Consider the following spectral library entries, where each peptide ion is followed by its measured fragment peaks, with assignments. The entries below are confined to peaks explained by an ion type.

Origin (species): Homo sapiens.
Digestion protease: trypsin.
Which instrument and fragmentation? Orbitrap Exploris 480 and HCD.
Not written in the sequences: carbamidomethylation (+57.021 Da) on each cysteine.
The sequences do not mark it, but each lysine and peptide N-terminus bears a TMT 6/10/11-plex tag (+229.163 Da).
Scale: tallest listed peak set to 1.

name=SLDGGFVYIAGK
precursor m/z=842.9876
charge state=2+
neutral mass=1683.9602
Ion m/z  intensity  label
120.081  0.33  immonium F
136.076  0.14  immonium Y
230.170  1.00  cleaved tag
289.207  0.09  a1
317.203  0.28  b1
376.274  0.32  y1
430.285  0.07  b2
433.298  0.32  y2
504.334  0.29  y3
545.314  0.47  b3
617.418  0.17  y4
659.362  0.16  b5
778.428  0.16  a6
780.481  0.18  y5
806.423  0.33  b6
879.552  0.07  y6
905.488  0.18  b7
1068.547  0.20  b8
1140.664  0.10  y9
$$$$
Chance of being right: 99%

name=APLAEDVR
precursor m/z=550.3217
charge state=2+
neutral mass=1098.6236
Ion m/z  intensity  label
112.087  0.04  immonium R-NH3
158.092  0.07  y1-NH3
175.119  0.30  y1
183.149  0.05  PL-CO internal
211.144  0.04  PL internal
230.170  0.45  cleaved tag
257.161  0.08  y2-NH3
273.212  0.20  a1
274.187  1.00  y2
282.181  0.03  PLA internal
301.207  0.30  b1
316.114  0.03  AED internal
389.214  0.03  y3
411.224  0.03  PLAE internal
511.348  0.10  b3
526.248  0.10  PLAED internal
582.381  0.13  b4
711.428  0.07  b5
799.432  0.16  y7
826.449  0.37  b6
$$$$
Chance of being right: 99%

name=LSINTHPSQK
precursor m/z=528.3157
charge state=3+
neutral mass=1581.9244
Ion m/z  intensity  label
110.071  1.00  immonium H
157.097  0.05  PS-CO internal
185.093  0.03  PS internal
230.170  0.22  cleaved tag
235.118  0.03  HP internal
315.259  0.03  a1
343.254  0.08  b1
344.714  0.08  y4++
376.275  0.18  y1
404.238  0.04  y5-H2O++
430.286  0.17  b2
448.263  0.03  b6++
487.306  0.05  y2-NH3
504.334  0.17  y2
512.270  0.03  y7-NH3++
515.377  0.06  a3
543.371  0.19  b3
573.352  0.03  y3-H2O
591.366  0.43  y3
629.419  0.04  a4
657.413  0.52  b4
670.409  0.03  y4-H2O
671.398  0.03  y4-NH3
688.418  0.79  y4
730.466  0.23  a5
740.448  0.14  b5-H2O
758.460  0.38  b5
867.521  0.06  a6
895.522  0.06  b6
$$$$
Chance of being right: 99%

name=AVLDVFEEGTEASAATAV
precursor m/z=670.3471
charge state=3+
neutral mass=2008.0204
Ion m/z  intensity  label
118.086  0.17  y1
120.081  0.98  immonium F
145.098  0.05  AT-CO internal
159.076  0.07  GT internal
173.092  0.10  AT internal
189.123  0.20  y2
229.119  0.06  LD internal
230.171  0.15  cleaved tag
241.083  0.08  EE-H2O internal
249.123  0.05  FE-CO internal
259.094  0.05  EE internal
277.119  0.12  FE internal
301.208  0.06  b1
400.276  0.13  b2
513.361  0.09  b3
628.385  1.00  b4
727.456  0.63  b5
874.528  0.25  b6
1003.579  0.12  b7
$$$$
Chance of being right: 99%